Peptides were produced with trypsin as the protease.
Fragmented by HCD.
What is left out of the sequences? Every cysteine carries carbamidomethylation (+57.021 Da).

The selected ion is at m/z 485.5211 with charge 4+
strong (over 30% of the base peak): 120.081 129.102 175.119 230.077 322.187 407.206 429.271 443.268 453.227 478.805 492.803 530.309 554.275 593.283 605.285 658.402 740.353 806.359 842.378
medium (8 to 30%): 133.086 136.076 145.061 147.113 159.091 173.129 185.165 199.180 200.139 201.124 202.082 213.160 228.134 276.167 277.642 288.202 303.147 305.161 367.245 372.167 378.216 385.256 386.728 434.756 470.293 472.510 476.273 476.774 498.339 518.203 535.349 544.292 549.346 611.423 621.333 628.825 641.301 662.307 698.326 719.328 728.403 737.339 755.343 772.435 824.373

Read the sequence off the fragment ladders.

With m/z 485.5211 and charge 4+, the precursor has a neutral mass of 1938.055 Da.

The y series goes from the C-terminus, and its starting value is water plus a proton (19.018):
y1 175.119: +156.101 = R
y2 322.187: +147.068 = F
y3 453.227: +131.040 = M
y4 554.275: +101.048 = T
y5 641.301: +87.026 = S
y6 698.326: +57.025 = G
y7 755.343: +57.017 = G
y8 842.378: +87.035 = S
From the last y ion to the intact peptide (MH+): 1096.68 = an open gap

We read the b series from the N-terminus, starting from a proton (1.007):
b 367.245: +366.238 = an open gap
b 530.309: +163.064 = Y
b 658.402: +128.093 = K
b 772.435: +114.033 = N

From b 772.435, y 842.378 and the neutral mass: 325.26 = an open gap

Together the steps give [366.238 Da]YKN[325.26 Da]SGGSTMFR, with each open stretch written as its mass.

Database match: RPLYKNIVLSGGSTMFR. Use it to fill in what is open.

366.238 = RPL (calculated 366.238)
325.26 = IVL (calculated 325.237)
Total: 1938.051 Da calculated, 1938.055 Da from the precursor.

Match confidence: firm, 99%
Labelled peaks: Imm-F 120.08, Imm-Y 136.08, int. SG 145.06, int. LS-CO 173.13, y1 175.12, int. IV-CO 185.17, int. NI-CO 200.14, int. LS 201.12, int. SGG 202.08, int. IV 213.16, int. NI 228.13, y4²⁺ 277.64, y2-NH3 305.16, y2 322.19, b3 367.25, b6-NH3²⁺ 378.22, b6²⁺ 386.73, b7-NH3²⁺ 434.76, b7²⁺ 443.27, y3 453.23, b8²⁺ 492.80, b4 530.31, b9²⁺ 549.35, y4 554.28, y5 641.30, b5 658.40, y6 698.33, y7-H2O 737.34, y7 755.34, b6 772.44, y8-H2O 824.37, y8 842.38